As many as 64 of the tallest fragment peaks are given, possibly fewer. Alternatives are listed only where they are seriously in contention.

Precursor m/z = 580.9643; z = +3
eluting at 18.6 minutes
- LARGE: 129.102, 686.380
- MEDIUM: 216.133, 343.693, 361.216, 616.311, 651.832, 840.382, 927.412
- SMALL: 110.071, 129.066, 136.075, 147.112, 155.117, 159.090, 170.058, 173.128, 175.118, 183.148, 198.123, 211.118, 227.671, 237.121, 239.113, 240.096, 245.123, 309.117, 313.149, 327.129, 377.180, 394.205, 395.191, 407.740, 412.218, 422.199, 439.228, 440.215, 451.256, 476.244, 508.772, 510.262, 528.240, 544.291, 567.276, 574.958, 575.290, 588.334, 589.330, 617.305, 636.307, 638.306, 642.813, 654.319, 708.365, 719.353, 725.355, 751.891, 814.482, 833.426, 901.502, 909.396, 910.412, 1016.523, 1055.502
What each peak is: 686.380 y6; 840.382 b9; 651.832 y13 2+; 927.412 b10; 343.693 y6 2+; 616.311 y12 2+; 361.216 y3; 216.133 internal SK; 451.256 y8 2+; 510.262 b5; 589.330 y5; 476.244 y4; 239.113 b2-H2O; 909.396 b10-H2O; 567.276 b6; 575.290 p-NH3 3+; 654.319 b7; 901.502 y8; 175.118 y1; 439.228 b4; 240.096 b2-NH3; 725.355 b8; 574.958 p-H2O 3+; 708.365 y14 2+; 407.740 y7 2+; 1055.502 b11; 814.482 y7; 636.307 b7-H2O; 1016.523 y9; 508.772 y9 2+; 198.123 internal SK-H2O; 129.066 internal AG; 309.117 b3-NH3; 422.199 b4-NH3; 544.291 y10 2+; 245.123 y2-NH3
What it could be:
1) QQS(-18.01)IAGSADSKPIDVSR | 85%
Modifications: dehydration on S3
Precursor error: -5.3 ppm
Matched intensity: 72%
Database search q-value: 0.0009
Source protein: Aminoacyl tRNA synthase complex-interacting multifunctional protein 1 (AIMP1, Q12904)
Location: 138-154
Protein's organism: Homo sapiens
Measured neutral mass: 1739.871 Da
Stretches of unproven order: Q1-S3, V15-S16

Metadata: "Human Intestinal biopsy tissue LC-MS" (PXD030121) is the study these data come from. The origin of the sample is Homo sapiens. The sample: material: colon biopsy tissue; clinical group: severe ulcerative colitis; treatment: none (no infliximab history). Cleaved with trypsin. MS instrument: Orbitrap Exploris 480 | fragmentation: HCD.